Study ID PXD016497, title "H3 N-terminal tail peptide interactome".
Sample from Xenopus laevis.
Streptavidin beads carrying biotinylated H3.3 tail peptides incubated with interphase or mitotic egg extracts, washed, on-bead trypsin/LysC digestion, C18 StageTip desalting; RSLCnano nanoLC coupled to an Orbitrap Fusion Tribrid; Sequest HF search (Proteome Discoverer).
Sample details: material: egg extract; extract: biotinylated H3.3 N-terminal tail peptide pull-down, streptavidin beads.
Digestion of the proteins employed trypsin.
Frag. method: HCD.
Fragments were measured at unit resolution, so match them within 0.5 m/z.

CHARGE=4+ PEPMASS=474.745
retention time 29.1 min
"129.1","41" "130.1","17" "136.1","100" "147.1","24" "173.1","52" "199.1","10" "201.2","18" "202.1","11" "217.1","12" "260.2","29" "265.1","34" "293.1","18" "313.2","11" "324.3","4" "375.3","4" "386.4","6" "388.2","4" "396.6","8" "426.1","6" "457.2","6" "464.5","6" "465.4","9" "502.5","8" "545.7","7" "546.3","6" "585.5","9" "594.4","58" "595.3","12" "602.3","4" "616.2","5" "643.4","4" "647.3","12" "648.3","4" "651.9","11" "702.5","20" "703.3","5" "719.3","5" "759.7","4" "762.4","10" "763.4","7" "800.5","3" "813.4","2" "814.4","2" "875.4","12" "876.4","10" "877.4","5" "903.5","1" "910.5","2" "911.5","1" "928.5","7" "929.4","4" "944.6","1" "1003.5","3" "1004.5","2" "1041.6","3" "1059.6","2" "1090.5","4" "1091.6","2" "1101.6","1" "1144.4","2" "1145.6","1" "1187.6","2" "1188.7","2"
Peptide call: YESLTDPSKLDSGKDLK
Reliability: 99%
Could also be: nothing close
Modified residues: none
Formula: C82H134N20O31
Calculated monoisotopic mass: 1894.9524 Da
Matched intensity: 60%
Bond coverage: 11 of 16
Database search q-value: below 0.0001
Precursor neutral mass: 1894.951 Da
Residues the ladder does not order: Y1-E2, S3-L4, K9-L10, S12-K14
Peak identities: [(129.1, "y1-H2O+"), (136.1, "immonium Y"), (147.1, "y1+"), (260.2, "y2+"), (265.1, "a2+"), (293.1, "b2+"), (324.3, "y6++"), (375.3, "y3+"), (396.6, "y11+++"), (545.7, "y10++"), (585.5, "y11-H2O++"), (594.4, "y11++"), (647.3, "y6+"), (648.3, "y6+ isotope"), (651.9, "y12++"), (702.5, "y13++"), (762.4, "y7+"), (875.4, "y8+ or b16++"), (1003.5, "y9+"), (1090.5, "y10+"), (1091.6, "y10+ isotope"), (1187.6, "y11+"), (1188.7, "y11+ isotope")]